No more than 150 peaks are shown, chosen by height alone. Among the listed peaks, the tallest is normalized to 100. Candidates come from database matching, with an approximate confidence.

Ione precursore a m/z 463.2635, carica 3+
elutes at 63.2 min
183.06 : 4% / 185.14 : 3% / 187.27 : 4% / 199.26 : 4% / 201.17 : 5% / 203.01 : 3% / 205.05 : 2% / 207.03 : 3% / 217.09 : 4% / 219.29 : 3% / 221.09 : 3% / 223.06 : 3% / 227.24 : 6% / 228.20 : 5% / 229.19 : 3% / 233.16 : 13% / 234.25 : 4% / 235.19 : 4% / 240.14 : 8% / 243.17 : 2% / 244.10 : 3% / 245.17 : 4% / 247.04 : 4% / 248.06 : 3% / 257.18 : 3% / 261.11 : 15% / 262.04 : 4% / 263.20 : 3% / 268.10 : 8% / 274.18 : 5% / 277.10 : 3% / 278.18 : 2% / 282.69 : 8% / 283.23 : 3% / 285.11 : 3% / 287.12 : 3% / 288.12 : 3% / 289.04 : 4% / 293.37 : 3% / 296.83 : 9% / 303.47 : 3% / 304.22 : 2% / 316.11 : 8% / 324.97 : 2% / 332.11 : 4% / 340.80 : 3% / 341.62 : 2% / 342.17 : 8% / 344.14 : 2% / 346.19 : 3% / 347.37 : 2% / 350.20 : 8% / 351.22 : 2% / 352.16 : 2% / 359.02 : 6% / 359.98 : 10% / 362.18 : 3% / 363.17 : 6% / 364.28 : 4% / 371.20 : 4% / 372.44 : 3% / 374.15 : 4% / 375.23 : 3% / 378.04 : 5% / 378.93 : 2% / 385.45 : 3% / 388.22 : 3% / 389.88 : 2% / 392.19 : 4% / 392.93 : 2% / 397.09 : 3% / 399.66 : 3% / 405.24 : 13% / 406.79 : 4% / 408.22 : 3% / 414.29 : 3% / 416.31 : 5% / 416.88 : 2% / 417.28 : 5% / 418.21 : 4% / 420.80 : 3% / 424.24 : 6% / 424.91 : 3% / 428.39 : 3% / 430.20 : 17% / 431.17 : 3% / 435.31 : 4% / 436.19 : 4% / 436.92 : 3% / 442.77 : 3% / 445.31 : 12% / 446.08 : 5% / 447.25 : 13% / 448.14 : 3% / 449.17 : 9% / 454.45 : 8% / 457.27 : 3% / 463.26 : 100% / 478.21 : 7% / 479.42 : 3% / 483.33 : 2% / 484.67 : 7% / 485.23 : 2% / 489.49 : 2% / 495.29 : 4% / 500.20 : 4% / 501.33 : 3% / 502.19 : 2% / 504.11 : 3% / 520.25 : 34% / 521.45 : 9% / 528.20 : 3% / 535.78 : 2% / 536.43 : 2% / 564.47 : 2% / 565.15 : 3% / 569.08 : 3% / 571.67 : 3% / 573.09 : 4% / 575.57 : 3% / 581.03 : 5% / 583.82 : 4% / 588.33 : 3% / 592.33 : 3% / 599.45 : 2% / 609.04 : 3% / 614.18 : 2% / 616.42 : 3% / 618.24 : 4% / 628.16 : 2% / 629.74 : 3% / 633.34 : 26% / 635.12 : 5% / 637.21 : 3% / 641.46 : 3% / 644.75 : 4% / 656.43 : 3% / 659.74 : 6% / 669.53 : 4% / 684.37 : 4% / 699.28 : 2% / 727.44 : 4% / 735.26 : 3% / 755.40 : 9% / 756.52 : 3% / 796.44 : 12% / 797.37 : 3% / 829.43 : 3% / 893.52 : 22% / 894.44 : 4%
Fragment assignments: y4 at 520.25 | y5 at 633.34 | y7 at 893.52 | y11³⁺ at 430.20 | y3 at 405.24 | y7²⁺ at 447.25 | y6 at 796.44 | b7 at 755.40 | b6²⁺ at 296.83 | y10²⁺ at 581.03 | y2 at 274.18 | y7 isotope at 894.44 | b5 at 495.29 | b7 isotope at 756.52 | y6 isotope at 797.37 | b6 at 592.33
Leading candidate: VKPGLPYLDMVR
Match confidence: confident, 99%
Not ruled out: none
Intensity explained: 22%
Cleavages seen: 8 of 11
Termini: one end was not made by the enzyme
Residues the ladder does not order: P3-L5, V11-R12

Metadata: Sample species: Mus musculus. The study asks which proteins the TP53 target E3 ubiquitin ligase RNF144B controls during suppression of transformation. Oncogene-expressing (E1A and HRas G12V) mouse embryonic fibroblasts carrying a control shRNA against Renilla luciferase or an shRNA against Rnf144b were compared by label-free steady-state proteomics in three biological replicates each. Sample conditions: material: oncogene-expressing (E1A, HRas G12V) mouse embryonic fibroblasts; genotype: control shRNA (Renilla); medium: DMEM with 10% FBS. The protease here was trypsin. Peptides were fragmented with HCD and the spectra were recorded on Orbitrap Eclipse. Expect fragment mass errors of up to 0.5 m/z.